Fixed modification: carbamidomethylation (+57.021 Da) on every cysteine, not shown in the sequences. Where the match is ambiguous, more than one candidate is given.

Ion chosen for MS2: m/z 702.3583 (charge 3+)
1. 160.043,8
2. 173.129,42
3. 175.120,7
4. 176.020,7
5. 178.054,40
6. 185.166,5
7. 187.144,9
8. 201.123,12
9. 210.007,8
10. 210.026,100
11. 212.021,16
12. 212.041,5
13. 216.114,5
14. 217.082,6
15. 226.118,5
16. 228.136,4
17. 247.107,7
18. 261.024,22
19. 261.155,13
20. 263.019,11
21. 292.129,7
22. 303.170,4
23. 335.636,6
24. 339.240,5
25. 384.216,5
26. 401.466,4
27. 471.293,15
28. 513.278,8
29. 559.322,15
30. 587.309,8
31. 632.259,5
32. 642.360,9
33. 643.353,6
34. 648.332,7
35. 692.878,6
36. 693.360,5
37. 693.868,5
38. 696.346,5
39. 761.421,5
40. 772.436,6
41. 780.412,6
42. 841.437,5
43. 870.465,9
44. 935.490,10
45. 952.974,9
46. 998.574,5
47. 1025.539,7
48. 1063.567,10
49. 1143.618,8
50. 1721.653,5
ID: SIDTESESISQDKTIPIKN (confidence 0.90)
Modified residues: none
Formula: C88H149N23O36
Calculated monoisotopic mass: 2104.0536 Da
Mass error: -0.2 ppm
Share of listed intensity explained: 20%
Neutral mass: 2104.053 Da
Residues the ladder does not order: S1-I2, D3-E5, S6-I15, P16-I17, K18-N19
Annotation: 173.129: a2, 201.123: b2, 261.155: y2, 339.240: int. PIK, 471.293: y4, 696.346: prec-H2O+++, 780.412: y14++, 952.974: y17++

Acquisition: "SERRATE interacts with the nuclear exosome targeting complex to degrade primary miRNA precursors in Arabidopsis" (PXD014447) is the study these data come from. Sample from Arabidopsis thaliana. Co-immunoprecipitation with tagged NEXT complex subunits (ZCCHC8A, ZCCHC8B, RBM7) and SERRATE from Arabidopsis flowers was used to identify interaction partners, compared with control IPs in wild-type Col-0. The study tests whether SERRATE recruits the nuclear exosome targeting complex to degrade primary miRNA precursors. Digestion protease: trypsin. Instrument | Q Exactive.